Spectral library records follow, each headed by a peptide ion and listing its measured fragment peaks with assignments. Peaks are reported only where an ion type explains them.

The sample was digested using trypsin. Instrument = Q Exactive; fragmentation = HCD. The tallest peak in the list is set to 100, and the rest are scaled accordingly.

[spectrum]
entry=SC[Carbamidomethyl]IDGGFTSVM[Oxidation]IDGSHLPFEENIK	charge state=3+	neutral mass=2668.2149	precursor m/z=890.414
    201.123: 7 internal ID-CO
    220.075: 20 a2
    229.118: 8 internal ID
    230.077: 7 internal DGG
    244.093: 6 internal EN
    248.070: 100 b2
    260.197: 7 y2
    262.118: 7 internal GGF
    343.161: 7 internal IDGG
    361.154: 8 b3
    374.240: 9 y3
    377.145: 6 internal DGGF
    476.182: 5 b4
    503.284: 8 y4
    617.258: 5 internal PFEEN
    632.328: 5 y5
    730.341: 6 internal PFEENI
    823.400: 5 y14²⁺
    876.447: 60 y7
    916.449: 5 y16²⁺
    934.973: 6 y17-CH4SO²⁺
    966.971: 7 y17²⁺
    989.530: 11 y8
    1097.529: 9 y20²⁺
    1123.039: 5 y21-CH4SO²⁺
    1126.598: 7 y9
    1155.044: 9 y21²⁺
    1211.585: 5 y22²⁺
    1270.645: 17 y11
    1385.668: 14 y12
    1498.753: 8 y13
    1581.796: 8 y14-CH4SO
    1645.792: 6 y14
    1646.794: 7 y14 13C
Confidence in the match: almost certain

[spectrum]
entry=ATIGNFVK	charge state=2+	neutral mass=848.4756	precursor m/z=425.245
    72.081: 21 imm. V
    74.061: 14 imm. T
    84.081: 5 imm. K-NH3
    86.097: 100 imm. L/I
    87.056: 2 imm. N
    120.081: 8 imm. F
    129.102: 10 y1-H2O
    130.086: 11 y1-NH3
    143.118: 2 internal IG-CO
    145.097: 46 a2
    147.113: 13 y1
    155.081: 6 b2-H2O
    171.113: 3 internal IG
    172.071: 5 internal GN
    173.092: 28 b2
    187.144: 23 internal TI-CO
    197.128: 8 internal TI-H2O
    215.139: 4 internal TI
    228.171: 1 y2-H2O
    246.181: 10 y2
    247.144: 2 internal FV
    262.118: 2 internal NF
    268.165: 4 b3-H2O
    285.155: 8 internal IGN
    319.140: 19 internal GNF
    339.202: 5 y6²⁺
    393.249: 5 y3
    418.205: 4 internal GNFV
    432.223: 4 internal IGNF
    490.266: 2 y4-NH3
    507.291: 3 y4
    564.313: 39 y5
    677.396: 21 y6
Confidence in the match: almost certain